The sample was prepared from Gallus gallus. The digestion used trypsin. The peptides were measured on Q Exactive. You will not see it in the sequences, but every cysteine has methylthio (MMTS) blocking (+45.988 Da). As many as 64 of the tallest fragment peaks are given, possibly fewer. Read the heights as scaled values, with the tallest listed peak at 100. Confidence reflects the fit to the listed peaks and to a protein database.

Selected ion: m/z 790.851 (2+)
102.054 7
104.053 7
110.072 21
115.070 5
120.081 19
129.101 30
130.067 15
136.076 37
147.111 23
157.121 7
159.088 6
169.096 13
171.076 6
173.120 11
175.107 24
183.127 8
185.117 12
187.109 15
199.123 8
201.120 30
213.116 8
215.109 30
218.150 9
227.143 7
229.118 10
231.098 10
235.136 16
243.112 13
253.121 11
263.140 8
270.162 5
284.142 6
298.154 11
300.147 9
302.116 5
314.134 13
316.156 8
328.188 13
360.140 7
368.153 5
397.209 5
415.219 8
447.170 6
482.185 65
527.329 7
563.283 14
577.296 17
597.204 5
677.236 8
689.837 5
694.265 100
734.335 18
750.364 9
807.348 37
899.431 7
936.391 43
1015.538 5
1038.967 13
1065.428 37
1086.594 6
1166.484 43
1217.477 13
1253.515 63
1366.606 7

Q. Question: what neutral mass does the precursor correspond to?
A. The neutral mass is 1579.687 Da, from (m/z − 1.00728) × 2.

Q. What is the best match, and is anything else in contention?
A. VDISTEELPDGTCR
Certainty: 99%
Other possibilities: n/a

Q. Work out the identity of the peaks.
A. y6 (694.27); y4 (482.19); y11 (1253.52); y8 (936.39); y10 (1166.48); y9 (1065.43); y7 (807.35); a2 (187.11); b3 (328.19); DI internal (229.12); TE internal (231.10); y6-NH3 (677.24); b4 (415.22); TEE internal (360.14); y12 (1366.61); imm. E (102.05); STEE internal (447.17); b4-H2O (397.21)

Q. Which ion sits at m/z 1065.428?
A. What appears at m/z 1065.428 is y9, namely the last 9 residues (EELPDGTCR), charge 1+.

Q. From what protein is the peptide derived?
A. Filamin (Q90WF1), residues 2039 to 2052.

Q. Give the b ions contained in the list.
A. b3 and b4.